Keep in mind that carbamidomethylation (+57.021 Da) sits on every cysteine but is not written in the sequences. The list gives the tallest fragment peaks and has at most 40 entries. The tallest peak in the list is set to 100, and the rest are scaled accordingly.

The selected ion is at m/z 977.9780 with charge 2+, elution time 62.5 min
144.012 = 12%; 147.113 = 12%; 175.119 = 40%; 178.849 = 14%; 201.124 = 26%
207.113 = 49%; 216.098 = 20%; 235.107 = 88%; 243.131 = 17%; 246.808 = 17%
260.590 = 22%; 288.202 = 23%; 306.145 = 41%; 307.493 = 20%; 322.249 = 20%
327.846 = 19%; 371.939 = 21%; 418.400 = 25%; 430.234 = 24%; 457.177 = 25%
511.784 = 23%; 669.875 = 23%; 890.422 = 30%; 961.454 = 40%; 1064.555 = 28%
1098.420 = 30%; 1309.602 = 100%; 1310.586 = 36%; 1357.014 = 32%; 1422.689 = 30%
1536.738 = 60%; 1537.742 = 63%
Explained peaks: y1 (175.119), a2 (207.113), int NT (216.098), b2 (235.107), y2 (288.202), b3 (306.145), y7 (890.422), y8 (961.454), y12 (1309.602), y13 (1422.689), y15 (1536.738), y15 13C (1537.742)
Suggested sequence: AYALGGLGSGFANTEEELR (confidence 99%)
Monoisotopic mass: 1953.9432 Da | Bonds covered: 9 of 18 | Source protein: Carbamoyl phosphate synthase arginine-specific large chain, mitochondrial (MMYC01_200506, A0A175WGX2) | Location: 256-274 | Species: Madurella mycetomatis | Precursor neutral mass: 1953.941 Da | Residues the ladder does not order: A1-Y2, G8-F11, N13-E17

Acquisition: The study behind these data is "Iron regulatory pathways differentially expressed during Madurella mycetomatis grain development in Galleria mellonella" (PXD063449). The sample was sourced from Madurella mycetomatis. Madurella mycetomatis grain formation was studied in a Galleria mellonella larval infection model by transcriptomics. Sample details: strain: MM55; material: mycelia; treatment: iron limitation; time: 7 days; medium: iron-deplete yeast nitrogen base with glucose and glutamine, pH 6.5; extract: SDS lysate, FASP tryptic digest. Proteins were proteolysed with trypsin. Spectra were recorded on Q Exactive using HCD fragmentation.